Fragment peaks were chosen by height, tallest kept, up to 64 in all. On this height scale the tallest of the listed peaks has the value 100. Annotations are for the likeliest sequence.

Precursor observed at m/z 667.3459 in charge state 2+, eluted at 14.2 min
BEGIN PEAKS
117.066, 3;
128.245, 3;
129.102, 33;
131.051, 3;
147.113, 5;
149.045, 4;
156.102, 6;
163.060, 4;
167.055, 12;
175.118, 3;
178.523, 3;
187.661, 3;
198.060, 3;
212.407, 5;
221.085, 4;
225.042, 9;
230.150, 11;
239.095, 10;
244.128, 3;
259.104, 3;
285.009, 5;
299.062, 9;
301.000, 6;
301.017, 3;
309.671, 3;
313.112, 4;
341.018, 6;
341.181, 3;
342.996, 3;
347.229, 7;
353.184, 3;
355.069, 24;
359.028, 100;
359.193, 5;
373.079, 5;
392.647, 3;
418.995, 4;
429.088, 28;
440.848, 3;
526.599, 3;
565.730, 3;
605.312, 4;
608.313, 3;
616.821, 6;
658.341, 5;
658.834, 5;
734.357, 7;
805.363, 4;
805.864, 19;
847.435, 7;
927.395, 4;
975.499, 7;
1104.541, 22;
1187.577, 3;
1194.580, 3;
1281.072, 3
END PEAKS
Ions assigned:
- y1 +K, 147.113
- y2 +K[Lactyl], 347.229
- y4 +EE, 605.312
- y5 +E, 734.357
- y6 +L, 847.435
- y7 +Q, 975.499
- y8 +E, 1104.541
- y9^2+ +K, 616.821
- b2 +TK, 230.150
- b3 +E, 359.193
- b9, 1187.577
- y1-18, 129.102
- y9-17^2+, 608.313
- b3-18, 341.181
- precursor-18^2+, 658.341
- precursor-17^2+, 658.834
Ranked matches:
  TKEQLEEEK[Lactyl]K 90%
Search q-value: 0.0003
Precursor neutral mass: 1332.677 Da
Stretches of unproven order: none

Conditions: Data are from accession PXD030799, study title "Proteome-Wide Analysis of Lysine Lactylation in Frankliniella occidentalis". The origin of the sample is Frankliniella sp. BIOUG14947-G11. Sample details: material: whole insect; extract: anti-lactyllysine immunoaffinity enrichment. Proteolysis: trypsin. Fragmentation: HCD; instrument: Q Exactive HF.